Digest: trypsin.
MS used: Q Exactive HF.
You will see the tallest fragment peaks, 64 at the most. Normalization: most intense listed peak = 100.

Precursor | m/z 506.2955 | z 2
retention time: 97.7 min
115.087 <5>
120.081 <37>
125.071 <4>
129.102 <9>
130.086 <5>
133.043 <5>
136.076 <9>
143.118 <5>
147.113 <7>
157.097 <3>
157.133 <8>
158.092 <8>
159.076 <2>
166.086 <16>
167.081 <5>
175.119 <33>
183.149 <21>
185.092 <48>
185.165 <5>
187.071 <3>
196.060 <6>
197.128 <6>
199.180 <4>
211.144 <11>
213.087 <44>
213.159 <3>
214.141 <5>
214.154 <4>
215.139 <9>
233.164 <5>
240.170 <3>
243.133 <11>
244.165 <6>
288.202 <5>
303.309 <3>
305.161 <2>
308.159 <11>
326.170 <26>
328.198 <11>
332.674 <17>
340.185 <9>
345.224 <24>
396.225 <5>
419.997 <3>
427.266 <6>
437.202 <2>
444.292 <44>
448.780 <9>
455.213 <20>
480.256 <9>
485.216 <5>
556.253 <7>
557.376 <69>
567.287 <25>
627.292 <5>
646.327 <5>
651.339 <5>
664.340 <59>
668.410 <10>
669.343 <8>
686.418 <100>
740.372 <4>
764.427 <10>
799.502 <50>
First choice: DPLEIVGLR
Conf.: 99%
Next best: none found
Mass error: +0.4 ppm
Bond coverage: 8 of 8
Identified fragments: [(129.102, "VG-CO internal"), (157.097, "VG internal"), (158.092, "y(1)-NH3"), (175.119, "y(1)"), (183.149, "PL-CO internal"), (185.092, "a(2)"), (185.165, "IV-CO internal"), (211.144, "PL internal"), (213.087, "b(2)"), (213.159, "IV internal"), (215.139, "LE-CO internal"), (243.133, "LE internal"), (288.202, "y(2)"), (308.159, "b(3)-H2O"), (326.170, "b(3)"), (328.198, "y(3)-NH3"), (340.185, "PLE internal"), (345.224, "y(3)"), (427.266, "y(4)-NH3"), (437.202, "b(4)-H2O"), (444.292, "y(4)"), (448.780, "y(8)²⁺"), (455.213, "b(4)"), (557.376, "y(5)"), (668.410, "y(6)-H2O"), (686.418, "y(6)"), (799.502, "y(7)")]